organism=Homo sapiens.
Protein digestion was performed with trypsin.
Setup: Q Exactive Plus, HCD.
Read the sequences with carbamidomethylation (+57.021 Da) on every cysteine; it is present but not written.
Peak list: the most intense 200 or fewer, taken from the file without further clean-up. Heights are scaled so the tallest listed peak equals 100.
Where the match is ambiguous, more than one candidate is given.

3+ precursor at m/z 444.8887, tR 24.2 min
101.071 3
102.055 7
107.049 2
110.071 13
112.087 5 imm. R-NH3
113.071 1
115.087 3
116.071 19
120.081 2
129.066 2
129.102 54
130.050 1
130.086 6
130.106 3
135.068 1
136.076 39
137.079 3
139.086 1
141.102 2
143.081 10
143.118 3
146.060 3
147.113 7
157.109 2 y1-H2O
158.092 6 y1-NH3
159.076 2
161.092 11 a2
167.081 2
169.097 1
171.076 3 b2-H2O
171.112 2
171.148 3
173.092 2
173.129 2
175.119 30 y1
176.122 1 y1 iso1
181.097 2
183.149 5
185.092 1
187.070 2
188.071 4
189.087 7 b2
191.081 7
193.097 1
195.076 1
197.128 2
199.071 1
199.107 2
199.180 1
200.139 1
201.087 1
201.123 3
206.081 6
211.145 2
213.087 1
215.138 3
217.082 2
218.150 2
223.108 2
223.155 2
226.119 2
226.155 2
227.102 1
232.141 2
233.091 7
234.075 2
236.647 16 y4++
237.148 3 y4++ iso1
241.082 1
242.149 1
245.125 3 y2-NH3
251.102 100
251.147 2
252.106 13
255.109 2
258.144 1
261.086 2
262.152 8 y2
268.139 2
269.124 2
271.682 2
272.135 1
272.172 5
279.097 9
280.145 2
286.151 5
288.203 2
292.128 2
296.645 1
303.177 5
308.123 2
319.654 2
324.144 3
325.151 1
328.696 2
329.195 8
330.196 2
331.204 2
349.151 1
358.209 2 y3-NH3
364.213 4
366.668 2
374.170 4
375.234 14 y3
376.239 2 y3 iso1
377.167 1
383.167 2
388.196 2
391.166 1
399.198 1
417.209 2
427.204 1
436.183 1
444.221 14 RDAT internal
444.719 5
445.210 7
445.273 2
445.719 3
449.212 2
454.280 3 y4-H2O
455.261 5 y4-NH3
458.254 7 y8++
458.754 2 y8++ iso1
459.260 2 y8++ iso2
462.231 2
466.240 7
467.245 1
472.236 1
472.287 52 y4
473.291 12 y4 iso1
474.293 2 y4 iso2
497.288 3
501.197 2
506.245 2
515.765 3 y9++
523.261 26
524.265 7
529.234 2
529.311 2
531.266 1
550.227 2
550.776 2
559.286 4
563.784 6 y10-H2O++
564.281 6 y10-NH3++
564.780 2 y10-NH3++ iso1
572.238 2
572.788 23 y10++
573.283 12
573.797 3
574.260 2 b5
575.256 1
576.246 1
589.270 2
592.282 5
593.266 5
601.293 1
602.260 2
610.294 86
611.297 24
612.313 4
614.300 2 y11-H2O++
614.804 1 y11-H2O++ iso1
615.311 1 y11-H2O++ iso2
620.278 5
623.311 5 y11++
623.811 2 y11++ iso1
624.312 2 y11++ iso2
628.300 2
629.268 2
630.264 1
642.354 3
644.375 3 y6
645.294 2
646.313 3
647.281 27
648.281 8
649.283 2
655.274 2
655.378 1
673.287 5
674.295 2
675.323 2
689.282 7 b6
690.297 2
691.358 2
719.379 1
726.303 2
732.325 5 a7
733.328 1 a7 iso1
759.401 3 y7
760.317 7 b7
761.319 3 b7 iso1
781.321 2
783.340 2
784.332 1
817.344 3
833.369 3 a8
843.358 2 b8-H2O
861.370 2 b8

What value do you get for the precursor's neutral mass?
1331.644 Da, from (m/z − 1.00728) × 3.

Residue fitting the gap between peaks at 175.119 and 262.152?
They sit 87.033 apart, and that matches serine (S) (residue mass 87.032).

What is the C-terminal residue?
Arginine (R).

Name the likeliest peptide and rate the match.
  STNDRDATPLSR | 99%

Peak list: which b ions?
b2, b5, b6, b7 and b8.